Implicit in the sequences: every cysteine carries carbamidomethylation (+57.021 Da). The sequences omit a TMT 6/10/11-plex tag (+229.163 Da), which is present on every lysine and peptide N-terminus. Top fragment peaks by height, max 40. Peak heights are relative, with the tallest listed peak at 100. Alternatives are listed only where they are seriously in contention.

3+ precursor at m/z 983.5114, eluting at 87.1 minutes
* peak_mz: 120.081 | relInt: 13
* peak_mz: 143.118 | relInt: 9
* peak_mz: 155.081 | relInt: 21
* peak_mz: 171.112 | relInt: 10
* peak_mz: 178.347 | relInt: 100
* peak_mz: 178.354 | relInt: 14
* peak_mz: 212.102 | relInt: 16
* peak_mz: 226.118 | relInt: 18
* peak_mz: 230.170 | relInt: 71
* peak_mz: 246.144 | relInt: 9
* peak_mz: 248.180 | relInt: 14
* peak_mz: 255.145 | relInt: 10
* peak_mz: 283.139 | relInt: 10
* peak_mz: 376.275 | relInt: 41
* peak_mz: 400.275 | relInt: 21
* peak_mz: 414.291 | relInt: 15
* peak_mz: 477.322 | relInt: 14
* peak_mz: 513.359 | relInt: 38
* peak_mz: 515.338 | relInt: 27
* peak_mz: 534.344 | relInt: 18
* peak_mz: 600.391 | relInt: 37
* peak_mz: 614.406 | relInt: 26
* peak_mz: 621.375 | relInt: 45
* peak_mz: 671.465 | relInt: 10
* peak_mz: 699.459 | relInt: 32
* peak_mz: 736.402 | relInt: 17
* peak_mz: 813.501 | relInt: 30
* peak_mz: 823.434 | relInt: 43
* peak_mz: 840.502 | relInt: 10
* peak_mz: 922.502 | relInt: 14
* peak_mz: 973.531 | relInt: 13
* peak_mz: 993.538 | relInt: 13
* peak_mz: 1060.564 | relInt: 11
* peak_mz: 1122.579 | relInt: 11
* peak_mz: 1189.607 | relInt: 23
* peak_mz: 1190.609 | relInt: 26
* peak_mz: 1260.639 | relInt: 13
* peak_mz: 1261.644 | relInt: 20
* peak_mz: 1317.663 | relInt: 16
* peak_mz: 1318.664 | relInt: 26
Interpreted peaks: 143.118 [internal LG-CO]; 155.081 [internal GP]; 171.112 [internal LG]; 212.102 [internal GPG]; 226.118 [internal AGP]; 230.170 [whole tag]; 283.139 [internal AGPG]; 376.275 [y(1)]; 400.275 [b(2)]; 477.322 [y(2)]; 513.359 [b(3)]; 534.344 [y(3)]; 600.391 [b(4)]; 621.375 [y(4)]; 671.465 [a(5)]; 699.459 [b(5)]; 736.402 [y(5)]; 823.434 [y(6)]; 922.502 [y(7)]; 993.538 [y(8)]; 1122.579 [y(9)]
Ranked matches: {"GLLSVDCSEAGPGALGLEAVSDSGTK": "99%"}
Mods: only the fixed ones
Molecular formula: C119[13C]8H212N30[15N]2O45S
Precursor mass error: -3.1 ppm
Explained intensity: 55%
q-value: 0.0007
Stretches of unproven order: G1-L2, D6-L17

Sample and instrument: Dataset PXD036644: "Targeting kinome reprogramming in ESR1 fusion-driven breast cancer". The study covers Homo sapiens and Mus musculus. Recorded for this sample: material: patient-derived xenograft tumor; clinical group: ER-positive breast cancer; fraction: 05. Digestion was done with trypsin. MS2 spectra: HCD, acquired on LTQ Orbitrap.